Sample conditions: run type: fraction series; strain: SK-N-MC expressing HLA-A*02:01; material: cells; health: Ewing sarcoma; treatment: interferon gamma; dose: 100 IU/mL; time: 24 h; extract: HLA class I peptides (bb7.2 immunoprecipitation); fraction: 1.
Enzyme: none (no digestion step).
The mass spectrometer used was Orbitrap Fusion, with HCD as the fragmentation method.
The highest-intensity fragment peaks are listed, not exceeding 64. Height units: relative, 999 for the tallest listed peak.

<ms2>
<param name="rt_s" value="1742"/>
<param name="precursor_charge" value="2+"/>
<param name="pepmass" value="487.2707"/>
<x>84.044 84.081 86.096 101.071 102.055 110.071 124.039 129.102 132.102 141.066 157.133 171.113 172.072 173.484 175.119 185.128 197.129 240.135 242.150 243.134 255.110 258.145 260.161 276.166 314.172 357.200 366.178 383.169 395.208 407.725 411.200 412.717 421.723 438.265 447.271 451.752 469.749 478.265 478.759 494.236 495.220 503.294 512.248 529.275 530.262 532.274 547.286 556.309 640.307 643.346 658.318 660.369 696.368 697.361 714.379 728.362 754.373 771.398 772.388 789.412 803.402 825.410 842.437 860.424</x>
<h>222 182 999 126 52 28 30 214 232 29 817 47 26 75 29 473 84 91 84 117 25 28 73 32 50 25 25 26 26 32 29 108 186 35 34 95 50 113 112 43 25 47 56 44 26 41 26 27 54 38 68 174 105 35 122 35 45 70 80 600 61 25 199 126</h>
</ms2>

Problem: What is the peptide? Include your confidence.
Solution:
* ALEKNGTQL | 99%

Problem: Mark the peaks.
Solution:
imm. E-H2O 84.044
imm. K-NH3 84.081
imm. L/I 86.096
imm. Q 101.071
imm. E 102.055
y1 132.102
a2 157.133
NG internal 172.072
b2 185.128
EK-H2O internal 240.135
y2-H2O 242.150
y2-NH3 243.134
EK internal 258.145
y2 260.161
b3 314.172
y7++ 395.208
b8-H2O++ 412.717
b8++ 421.723
y8++ 451.752
parent-H2O++ 478.265
parent-NH3++ 478.759
y5 532.274
b5 556.309
y6-NH3 643.346
y6 660.369
b7-H2O 696.368
b7 714.379
y7-H2O 771.398
y7-NH3 772.388
y7 789.412
b8-NH3 825.410
b8 842.437